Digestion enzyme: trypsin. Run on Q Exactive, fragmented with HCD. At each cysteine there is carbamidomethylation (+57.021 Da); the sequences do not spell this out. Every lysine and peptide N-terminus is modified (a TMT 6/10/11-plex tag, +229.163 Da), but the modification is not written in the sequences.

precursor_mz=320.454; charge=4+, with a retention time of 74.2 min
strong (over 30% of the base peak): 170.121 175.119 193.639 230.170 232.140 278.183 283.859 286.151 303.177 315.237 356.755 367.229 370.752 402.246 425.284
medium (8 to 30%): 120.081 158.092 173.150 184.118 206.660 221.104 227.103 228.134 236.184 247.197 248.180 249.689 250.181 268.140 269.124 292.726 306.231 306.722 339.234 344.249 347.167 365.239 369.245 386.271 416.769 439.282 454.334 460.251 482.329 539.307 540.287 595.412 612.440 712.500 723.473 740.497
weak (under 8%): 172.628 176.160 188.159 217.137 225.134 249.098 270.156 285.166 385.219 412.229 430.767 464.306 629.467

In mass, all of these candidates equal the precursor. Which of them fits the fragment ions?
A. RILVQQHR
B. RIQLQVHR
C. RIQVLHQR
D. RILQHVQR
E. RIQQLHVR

Answer: D (RILQHVQR).

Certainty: firm, 99%
Annotation: 303.18 [y2] | 402.25 [y3] | 230.17 [intact tag] | 175.12 [y1] | 370.75 [b4^2+] | 286.15 [y2-NH3] | 193.64 [b1^2+] | 482.33 [b2-NH3] | 306.72 [b3^2+] | 158.09 [y1-NH3] | 740.50 [b4] | 612.44 [b3] | 386.27 [b1] | 439.28 [b5^2+] | 723.47 [b4-NH3] | 250.18 [b2^2+] | 539.31 [y4] | 712.50 [a4] | 595.41 [b3-NH3] | 285.17 [y2-H2O] | 270.16 [y4^2+] | 385.22 [y3-NH3] | 430.77 [b5-NH3^2+]